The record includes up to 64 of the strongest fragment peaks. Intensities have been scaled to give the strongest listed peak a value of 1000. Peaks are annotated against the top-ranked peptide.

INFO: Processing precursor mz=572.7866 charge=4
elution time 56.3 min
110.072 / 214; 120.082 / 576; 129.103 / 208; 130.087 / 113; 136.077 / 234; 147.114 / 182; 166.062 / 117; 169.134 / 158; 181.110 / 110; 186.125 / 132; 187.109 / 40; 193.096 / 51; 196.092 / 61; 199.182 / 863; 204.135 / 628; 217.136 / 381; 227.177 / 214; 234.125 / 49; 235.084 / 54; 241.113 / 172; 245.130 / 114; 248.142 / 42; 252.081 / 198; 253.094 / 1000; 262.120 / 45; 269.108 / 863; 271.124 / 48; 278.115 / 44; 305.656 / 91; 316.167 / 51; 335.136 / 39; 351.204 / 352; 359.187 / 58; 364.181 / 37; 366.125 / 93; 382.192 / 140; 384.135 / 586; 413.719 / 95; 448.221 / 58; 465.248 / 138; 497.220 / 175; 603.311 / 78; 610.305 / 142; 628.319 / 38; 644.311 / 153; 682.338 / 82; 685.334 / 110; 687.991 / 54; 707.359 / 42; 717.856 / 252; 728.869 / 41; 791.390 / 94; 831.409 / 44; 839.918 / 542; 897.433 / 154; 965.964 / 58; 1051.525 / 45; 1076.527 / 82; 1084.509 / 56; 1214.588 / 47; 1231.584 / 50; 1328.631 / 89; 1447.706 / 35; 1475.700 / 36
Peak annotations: 253.09 (int(HD)), 269.11 (int(MH)), 199.18 (a(2)), 204.14 (y(2)), 384.14 (int(MHD)), 120.08 (imm F), 839.92 (y(14)^2), 217.14 (int(PF-28)), 351.20 (y(3)), 717.86 (y(12)^2), 136.08 (imm Y), 110.07 (imm H), 227.18 (b(2)), 129.10 (y(1)-18), 147.11 (y(1)), 497.22 (int(IMHD)), 241.11 (int(MH-28)), 897.43 (y(15)^2), 644.31 (y(16)^3), 610.31 (b(5)), 382.19 (int(IMH)), 465.25 (y(4)), 186.13 (y(2)-18), 245.13 (int(PF)), 130.09 (y(1)-17), 685.33 (y(6)), 791.39 (y(13)^2), 305.66 (b(5)^2), 682.34 (y(11)^2), 1076.53 (y(9)), 603.31 (int(PFAMR)), 359.19 (int(AMR)), 448.22 (y(4)-17), 965.96 (y(16)^2), 687.99 (y(17)^3), 316.17 (int(PFA)), 234.13 (int(NF-28)), 262.12 (int(NF)), 831.41 (y(14)-17^2), 278.12 (int(YN)), 248.14 (b(4)^2), 707.36 (b(6)), 728.87 (b(12)^2), 187.11 (y(2)-17), 335.14 (int(GYN))
Leading candidate: IIMHDPFAMRPFFGYNFGK (confidence 0.99)
Modifications: none | Chemical formula: C110H154N26O24S2 | Calculated monoisotopic mass: 2287.1071 Da | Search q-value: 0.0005 | Observed mass: 2287.117 Da | Residues the ladder does not order: M9-R10, P11-F12, G14-Y15

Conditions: The sample was sourced from Homo sapiens. Proteolysis was carried out with trypsin. How were the spectra acquired? On Q Exactive, using HCD.